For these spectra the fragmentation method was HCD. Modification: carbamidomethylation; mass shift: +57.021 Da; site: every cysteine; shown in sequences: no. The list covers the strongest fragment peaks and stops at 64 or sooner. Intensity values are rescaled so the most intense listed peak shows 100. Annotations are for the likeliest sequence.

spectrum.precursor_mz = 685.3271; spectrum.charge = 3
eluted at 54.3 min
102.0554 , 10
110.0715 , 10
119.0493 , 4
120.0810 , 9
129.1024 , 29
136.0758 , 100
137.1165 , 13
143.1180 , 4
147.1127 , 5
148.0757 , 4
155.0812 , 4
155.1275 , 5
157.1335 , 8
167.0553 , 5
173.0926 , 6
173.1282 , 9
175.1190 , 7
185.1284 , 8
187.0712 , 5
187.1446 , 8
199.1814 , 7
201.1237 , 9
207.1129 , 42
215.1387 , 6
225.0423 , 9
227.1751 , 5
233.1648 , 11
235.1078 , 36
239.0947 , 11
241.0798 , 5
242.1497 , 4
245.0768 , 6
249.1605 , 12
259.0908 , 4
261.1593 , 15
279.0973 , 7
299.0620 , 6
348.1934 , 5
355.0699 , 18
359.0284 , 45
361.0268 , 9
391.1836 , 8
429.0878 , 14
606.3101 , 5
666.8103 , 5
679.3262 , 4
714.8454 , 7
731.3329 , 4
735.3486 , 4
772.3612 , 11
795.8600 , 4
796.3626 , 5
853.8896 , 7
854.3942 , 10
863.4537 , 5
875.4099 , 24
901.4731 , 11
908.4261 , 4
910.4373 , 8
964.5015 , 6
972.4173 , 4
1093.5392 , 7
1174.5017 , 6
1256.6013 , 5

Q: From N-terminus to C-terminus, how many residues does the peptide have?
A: Length: 17 residues.

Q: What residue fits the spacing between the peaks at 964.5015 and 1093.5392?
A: Observed difference: 129.0377. Matching residue: glutamate (E). Residue mass: 129.0426.

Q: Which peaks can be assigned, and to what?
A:
y3: 391.18
y5: 606.31
y6: 735.35
y7: 863.45
y8: 964.50
y9: 1093.54
y10: 1256.60
y11++: 679.33
y12++: 714.85
y13++: 772.36
y14++: 853.89
y15++: 910.44
b2: 235.11
b3: 348.19
y2-H2O: 245.08
a2: 207.11
imm. E: 102.06
imm. Y: 136.08
y14++ 13C: 854.39

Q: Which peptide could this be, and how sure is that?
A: YALYDATYETKESKKED
Confidence in the match: 99%

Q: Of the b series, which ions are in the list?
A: b2 and b3.

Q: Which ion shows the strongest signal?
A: The m/z 136.0758 peak is imm. Y, meaning the immonium ion of tyrosine.

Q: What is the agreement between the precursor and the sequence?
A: The calculated m/z equals 685.3249; accordingly, the error equals +3.3 ppm.

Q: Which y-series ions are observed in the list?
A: y3, y5, y6, y7, y8, y9, y10, y11, y12, y13, y14 and y15.